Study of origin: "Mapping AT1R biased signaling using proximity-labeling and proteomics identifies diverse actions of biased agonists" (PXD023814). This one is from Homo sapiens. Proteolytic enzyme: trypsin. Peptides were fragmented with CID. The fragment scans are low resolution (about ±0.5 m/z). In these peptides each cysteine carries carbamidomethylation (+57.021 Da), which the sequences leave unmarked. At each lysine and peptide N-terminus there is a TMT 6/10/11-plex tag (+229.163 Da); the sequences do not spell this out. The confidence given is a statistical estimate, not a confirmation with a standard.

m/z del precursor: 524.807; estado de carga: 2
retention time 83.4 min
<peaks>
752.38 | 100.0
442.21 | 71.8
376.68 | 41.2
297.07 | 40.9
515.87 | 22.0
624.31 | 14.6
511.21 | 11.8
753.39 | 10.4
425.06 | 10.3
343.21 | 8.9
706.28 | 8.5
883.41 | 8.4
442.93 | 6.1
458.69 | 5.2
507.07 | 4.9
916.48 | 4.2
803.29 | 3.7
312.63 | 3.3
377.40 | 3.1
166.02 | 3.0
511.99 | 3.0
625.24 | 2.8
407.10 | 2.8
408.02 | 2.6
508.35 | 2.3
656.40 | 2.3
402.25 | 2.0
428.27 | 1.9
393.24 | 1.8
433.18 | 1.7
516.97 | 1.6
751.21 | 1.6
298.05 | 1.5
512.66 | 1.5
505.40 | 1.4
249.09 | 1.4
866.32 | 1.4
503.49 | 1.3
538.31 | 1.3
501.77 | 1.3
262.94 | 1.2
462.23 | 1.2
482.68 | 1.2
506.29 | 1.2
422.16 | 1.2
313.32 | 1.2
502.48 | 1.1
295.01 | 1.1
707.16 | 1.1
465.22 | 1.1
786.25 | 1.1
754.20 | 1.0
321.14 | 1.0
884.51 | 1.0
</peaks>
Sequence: LPALQMF (98%)
Formula: C47[13C]4H82N9[15N]O11S; Cleavages seen: 5 of 6; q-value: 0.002; Source protein: 55 kDa erythrocyte membrane protein (MPP1, Q00013); Species: Homo sapiens; Measured neutral mass: 1047.599 Da
Marked peaks:
166.02: y1
297.07: y2
425.06: y3
706.28: y6
343.21: b1
511.21: b3
624.31: b4
752.38: b5
883.41: b6
407.10: y3-H2O
515.87: parent-H2O^2+
625.24: b4 isotope
707.16: y6 isotope
753.39: b5 isotope
884.51: b6 isotope